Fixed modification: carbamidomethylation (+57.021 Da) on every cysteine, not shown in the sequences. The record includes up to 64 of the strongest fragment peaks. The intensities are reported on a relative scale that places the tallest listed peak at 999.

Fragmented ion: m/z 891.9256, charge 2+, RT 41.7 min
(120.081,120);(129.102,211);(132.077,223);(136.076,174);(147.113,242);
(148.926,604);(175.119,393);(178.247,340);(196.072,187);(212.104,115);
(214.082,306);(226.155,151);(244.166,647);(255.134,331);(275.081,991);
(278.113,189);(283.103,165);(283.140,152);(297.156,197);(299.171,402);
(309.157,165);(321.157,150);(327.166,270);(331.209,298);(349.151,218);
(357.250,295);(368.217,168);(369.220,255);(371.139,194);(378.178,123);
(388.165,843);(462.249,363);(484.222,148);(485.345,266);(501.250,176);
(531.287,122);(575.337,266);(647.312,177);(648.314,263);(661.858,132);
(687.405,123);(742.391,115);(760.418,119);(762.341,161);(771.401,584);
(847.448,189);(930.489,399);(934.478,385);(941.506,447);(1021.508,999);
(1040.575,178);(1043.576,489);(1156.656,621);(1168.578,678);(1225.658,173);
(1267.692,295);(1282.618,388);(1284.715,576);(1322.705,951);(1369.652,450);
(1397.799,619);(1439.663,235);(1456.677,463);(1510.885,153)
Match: [+42.0106]-GGGLSSNFSSSNAIMGVR - 40%
Explained peaks: {"1021.51": "y10", "1168.58": "y11", "1456.68": "y14", "1369.65": "y13", "299.17": "a4", "175.12": "y1", "1282.62": "y12", "934.48": "y9", "462.25": "y4", "214.08": "b3", "331.21": "y3", "327.17": "b4", "575.34": "y5", "1439.66": "y14-NH3", "349.15": "SNF internal", "847.45": "y8", "196.07": "b3-H2O", "309.16": "b4-H2O", "762.34": "b8", "120.08": "imm. F", "760.42": "y7"}

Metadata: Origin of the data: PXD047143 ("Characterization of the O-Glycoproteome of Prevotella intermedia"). The analysed material came from Prevotella intermedia ATCC 25611 = DSM 20706. The sample: strain: ATCC 25611. The peptides come from proteins digested with trypsin. Instrument: Orbitrap Fusion Lumos.